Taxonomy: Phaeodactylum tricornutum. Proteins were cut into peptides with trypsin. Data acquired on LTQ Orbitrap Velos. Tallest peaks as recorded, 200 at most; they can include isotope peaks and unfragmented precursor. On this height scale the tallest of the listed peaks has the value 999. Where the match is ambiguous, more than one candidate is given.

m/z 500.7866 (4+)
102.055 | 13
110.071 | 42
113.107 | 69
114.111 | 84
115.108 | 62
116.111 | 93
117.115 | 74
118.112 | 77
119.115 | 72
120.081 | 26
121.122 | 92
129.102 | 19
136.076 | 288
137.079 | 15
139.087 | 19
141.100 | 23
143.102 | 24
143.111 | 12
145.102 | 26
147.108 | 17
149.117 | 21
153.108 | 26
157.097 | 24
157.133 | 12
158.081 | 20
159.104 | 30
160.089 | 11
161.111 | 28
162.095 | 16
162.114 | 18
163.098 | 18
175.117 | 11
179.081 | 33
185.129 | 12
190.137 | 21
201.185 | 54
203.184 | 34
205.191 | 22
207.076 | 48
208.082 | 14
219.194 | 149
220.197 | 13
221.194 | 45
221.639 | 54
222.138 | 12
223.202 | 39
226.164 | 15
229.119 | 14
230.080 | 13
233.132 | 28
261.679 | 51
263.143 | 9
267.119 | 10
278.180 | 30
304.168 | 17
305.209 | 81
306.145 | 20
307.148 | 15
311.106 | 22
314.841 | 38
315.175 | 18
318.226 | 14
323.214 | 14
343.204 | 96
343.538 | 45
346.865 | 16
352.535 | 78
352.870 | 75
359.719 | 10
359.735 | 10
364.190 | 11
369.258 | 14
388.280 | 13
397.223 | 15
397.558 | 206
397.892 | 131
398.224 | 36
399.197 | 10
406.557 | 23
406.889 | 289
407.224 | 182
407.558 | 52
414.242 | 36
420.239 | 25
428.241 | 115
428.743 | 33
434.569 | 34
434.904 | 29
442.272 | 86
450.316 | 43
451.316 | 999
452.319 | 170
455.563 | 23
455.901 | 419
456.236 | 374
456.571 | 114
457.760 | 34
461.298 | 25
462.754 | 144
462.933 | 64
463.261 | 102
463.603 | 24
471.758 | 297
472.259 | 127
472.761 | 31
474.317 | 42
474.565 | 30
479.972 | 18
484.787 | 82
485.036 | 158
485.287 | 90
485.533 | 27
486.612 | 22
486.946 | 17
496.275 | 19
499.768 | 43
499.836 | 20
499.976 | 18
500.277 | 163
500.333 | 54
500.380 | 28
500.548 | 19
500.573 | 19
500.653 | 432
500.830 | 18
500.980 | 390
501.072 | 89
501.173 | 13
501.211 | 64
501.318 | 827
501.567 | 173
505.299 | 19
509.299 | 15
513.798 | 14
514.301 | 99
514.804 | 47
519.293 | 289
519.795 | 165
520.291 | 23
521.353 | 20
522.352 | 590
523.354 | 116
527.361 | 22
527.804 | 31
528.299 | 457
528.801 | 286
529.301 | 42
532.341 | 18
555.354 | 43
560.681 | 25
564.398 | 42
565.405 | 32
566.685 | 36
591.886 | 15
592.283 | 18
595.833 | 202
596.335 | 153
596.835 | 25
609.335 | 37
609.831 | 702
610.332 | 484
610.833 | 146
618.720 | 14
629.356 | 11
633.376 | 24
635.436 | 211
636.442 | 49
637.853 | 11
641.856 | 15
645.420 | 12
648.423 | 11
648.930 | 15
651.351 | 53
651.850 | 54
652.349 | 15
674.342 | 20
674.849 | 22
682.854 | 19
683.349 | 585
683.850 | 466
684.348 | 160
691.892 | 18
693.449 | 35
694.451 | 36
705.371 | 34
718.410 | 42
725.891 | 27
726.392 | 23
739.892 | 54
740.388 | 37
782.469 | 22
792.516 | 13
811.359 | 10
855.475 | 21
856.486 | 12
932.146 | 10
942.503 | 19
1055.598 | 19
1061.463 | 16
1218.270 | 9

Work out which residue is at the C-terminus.
K (lysine).

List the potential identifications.
(itraq8)-HIYHSLYM(ox)LAK(itraq8) [99%]

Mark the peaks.
  451.316 y1 +K(itraq8)
  226.164 y1(2+)
  522.352 y2 +A
  261.679 y2(2+)
  635.436 y3 +L
  318.226 y3(2+)
  782.469 y4 +M(ox)
  641.856 y8(2+)
  442.272 b1 +(itraq8)-H
  221.639 b1(2+)
  555.354 b2 +I
  278.180 b2(2+)
  718.410 b3 +Y
  855.475 b4 +H
  428.241 b4(2+)
  942.503 b5 +S
  471.758 b5(2+)
  314.841 b5(3+)
  1055.598 b6 +L
  528.299 b6(2+)
  352.535 b6(3+)
  609.831 b7(2+) +Y
  406.889 b7(3+)
  683.349 b8(2+) +M(ox)
  455.901 b8(3+)
  739.892 b9(2+) +L
  462.754 b5-H2O(2+)
  519.293 b6-H2O(2+)
  674.342 b8-H2O(2+)
  527.361 a2
  484.787 parent-CH4SO(4+)
  157.133 LA-CO internal
  185.129 LA internal
  311.106 YM(ox) internal
  110.071 imm. H
  136.076 imm. Y
  305.209 whole tag
  113.107 reporter ion
  114.111 reporter ion
  115.108 reporter ion
  116.111 reporter ion
  117.115 reporter ion
  118.112 reporter ion
  119.115 reporter ion
  121.122 reporter ion
  137.079 imm. Y isotope
  222.138 b1(2+) isotope
  315.175 b5(3+) isotope
  352.870 b6(3+) isotope
  407.224 b7(3+) isotope
  407.558 b7(3+) 2nd isotope
  428.743 b4(2+) isotope
  452.319 y1 isotope
  456.236 b8(3+) isotope
  456.571 b8(3+) 2nd isotope
  472.259 b5(2+) isotope
  472.761 b5(2+) 2nd isotope
  485.036 parent-CH4SO(4+) isotope
  485.287 parent-CH4SO(4+) 2nd isotope
  485.533 parent-CH4SO(4+) 3rd isotope
  519.795 b6-H2O(2+) isotope
  523.354 y2 isotope
  528.801 b6(2+) isotope
  529.301 b6(2+) 2nd isotope
  610.332 b7(2+) isotope
  610.833 b7(2+) 2nd isotope
  636.442 y3 isotope
  674.849 b8-H2O(2+) isotope
  683.850 b8(2+) isotope
  684.348 b8(2+) 2nd isotope
  740.388 b9(2+) isotope
  856.486 b4 isotope

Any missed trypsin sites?
Missed sites: 0.